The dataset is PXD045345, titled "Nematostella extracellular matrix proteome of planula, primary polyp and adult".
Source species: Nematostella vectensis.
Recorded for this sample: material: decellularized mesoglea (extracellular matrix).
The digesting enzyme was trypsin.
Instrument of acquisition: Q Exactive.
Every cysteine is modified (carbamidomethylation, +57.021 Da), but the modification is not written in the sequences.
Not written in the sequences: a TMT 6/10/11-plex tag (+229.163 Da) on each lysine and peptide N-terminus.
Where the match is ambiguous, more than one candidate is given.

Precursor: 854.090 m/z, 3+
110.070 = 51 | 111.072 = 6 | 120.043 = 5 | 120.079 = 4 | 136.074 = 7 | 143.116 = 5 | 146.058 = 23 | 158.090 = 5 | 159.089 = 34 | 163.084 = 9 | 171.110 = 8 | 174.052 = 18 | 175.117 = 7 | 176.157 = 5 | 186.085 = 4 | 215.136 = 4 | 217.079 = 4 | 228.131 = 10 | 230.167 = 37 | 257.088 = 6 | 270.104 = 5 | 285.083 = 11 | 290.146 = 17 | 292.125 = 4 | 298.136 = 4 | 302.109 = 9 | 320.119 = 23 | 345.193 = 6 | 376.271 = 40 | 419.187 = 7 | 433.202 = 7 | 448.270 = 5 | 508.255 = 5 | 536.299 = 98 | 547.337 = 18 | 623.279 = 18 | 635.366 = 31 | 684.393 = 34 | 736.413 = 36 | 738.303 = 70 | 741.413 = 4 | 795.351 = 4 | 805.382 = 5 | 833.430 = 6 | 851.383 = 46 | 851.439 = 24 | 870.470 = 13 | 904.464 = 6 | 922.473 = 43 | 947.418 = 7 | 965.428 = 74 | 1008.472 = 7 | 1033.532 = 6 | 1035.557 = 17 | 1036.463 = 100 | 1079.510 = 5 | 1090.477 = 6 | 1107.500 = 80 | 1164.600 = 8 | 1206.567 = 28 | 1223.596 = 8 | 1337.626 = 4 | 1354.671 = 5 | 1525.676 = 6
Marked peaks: 376.271 -> y1 +K | 536.299 -> y2 +C | 635.366 -> y3 +V | 736.413 -> y4 +T | 851.439 -> y5 +D | 922.473 -> y6 +A | 1035.557 -> y7 +I | 1164.600 -> y8 +E | 1354.671 -> y9 +W[Trp->Kynurenin] | 345.193 -> b1 +D | 508.255 -> b2 +Y | 623.279 -> b3 +D | 738.303 -> b4 +D | 851.383 -> b5 +L | 965.428 -> b6 +N | 1036.463 -> b7 +A | 1107.500 -> b8 +A | 1206.567 -> b9 +V | 1525.676 -> b11 +W[Trp->Kynurenin]E | 833.430 -> y5-H2O | 904.464 -> y6-H2O | 947.418 -> b6-H2O | 1090.477 -> b8-NH3 | 1008.472 -> a7 | 1079.510 -> a8 | 143.116 -> int(AV-CO) | 158.090 -> int(NA-CO) | 171.110 -> int(AV) | 186.085 -> int(NA) | 217.079 -> int(DT) | 228.131 -> int(LN) | 290.146 -> int(VW[Trp->Kynurenin]) | 292.125 -> int(W[Trp->Kynurenin]E-CO) | 302.109 -> int(W[Trp->Kynurenin]E-H2O) | 320.119 -> int(W[Trp->Kynurenin]E) | 419.187 -> int(VW[Trp->Kynurenin]E) | 433.202 -> int(W[Trp->Kynurenin]EI) | 136.074 -> immonium Y | 159.089 -> immonium W | 230.167 -> whole tag
Candidate sequences:
  DYDDLNAAVW[Trp->Kynurenin]EIADTVCK [90%]
Bond coverage: 17 of 17
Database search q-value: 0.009
Protein: Uncharacterized protein (NEMVEDRAFT_v1g207295, A7S5X4)
Order not shown by the fragments: none